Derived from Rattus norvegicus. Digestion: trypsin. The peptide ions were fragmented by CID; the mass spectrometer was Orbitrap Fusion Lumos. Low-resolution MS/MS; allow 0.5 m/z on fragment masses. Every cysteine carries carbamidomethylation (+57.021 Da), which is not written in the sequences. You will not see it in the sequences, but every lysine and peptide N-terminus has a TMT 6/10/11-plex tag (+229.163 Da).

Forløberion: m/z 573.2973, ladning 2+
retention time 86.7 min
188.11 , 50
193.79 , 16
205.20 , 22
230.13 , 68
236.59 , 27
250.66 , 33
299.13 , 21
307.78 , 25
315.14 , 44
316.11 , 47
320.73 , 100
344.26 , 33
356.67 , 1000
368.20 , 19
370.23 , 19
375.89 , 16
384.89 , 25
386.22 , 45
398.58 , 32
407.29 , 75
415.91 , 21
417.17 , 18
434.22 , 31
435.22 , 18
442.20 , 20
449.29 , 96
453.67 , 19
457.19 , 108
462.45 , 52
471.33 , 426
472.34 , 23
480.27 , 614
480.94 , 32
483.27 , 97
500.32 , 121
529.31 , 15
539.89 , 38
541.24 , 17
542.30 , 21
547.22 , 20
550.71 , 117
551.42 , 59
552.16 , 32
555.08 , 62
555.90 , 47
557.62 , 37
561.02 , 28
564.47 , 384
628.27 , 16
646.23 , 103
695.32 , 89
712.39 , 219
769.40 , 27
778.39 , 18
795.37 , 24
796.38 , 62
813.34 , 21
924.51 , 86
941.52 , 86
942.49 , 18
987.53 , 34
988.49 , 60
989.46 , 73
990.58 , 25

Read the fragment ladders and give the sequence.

Precursor m/z 573.2973, charge 2+, neutral mass 1144.580 Da.

y series | from C-terminus | start H2O + H+ (19.018):
y1 205.20: +186.18 = W
y3 434.22: +229.02 = a gap consistent with D + N, or Q + T
y5 646.23: +212.01 = a gap consistent with D + P, or L/I + V
Difference between MH+ and the last y ion: 499.36 = a gap consistent with N + R, after taking off the terminal +229.16

From a start of one proton (1.007), the b ions read from the N-terminal end:
b1 386.22: +385.21 = R with the terminal +229.16
b2 500.32: +114.10 = N
b4 712.39: +212.07 = a gap consistent with D + P, or L/I + V
b5 813.34: +100.95 = T
b6 941.52: +128.18 = Q
The gap from the last b ion to the whole peptide (MH+, less water) is 186.06, which corresponds to W

Reading, N- to C-terminus: RN{212.07}TQW (unresolved stretches are given as masses).

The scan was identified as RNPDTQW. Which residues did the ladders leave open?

212.07: PD, 212.080 by calculation
Total: 1144.583 Da calculated, 1144.580 Da from the precursor.

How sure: 95%
Interpreted peaks: y1 (205.20), y3 (434.22), y5 (646.23), b1 (386.22), b2 (500.32), b4 (712.39), b4 2+ (356.67), b5 (813.34), b6 (941.52), b6 2+ (471.33), y2-H2O (315.14), y2-NH3 (316.11), b2-NH3 (483.27), b4-NH3 (695.32), b5-H2O (795.37), b5-NH3 (796.38), b6-NH3 (924.51), parent-H2O 2+ (564.47), b6 13C (942.49)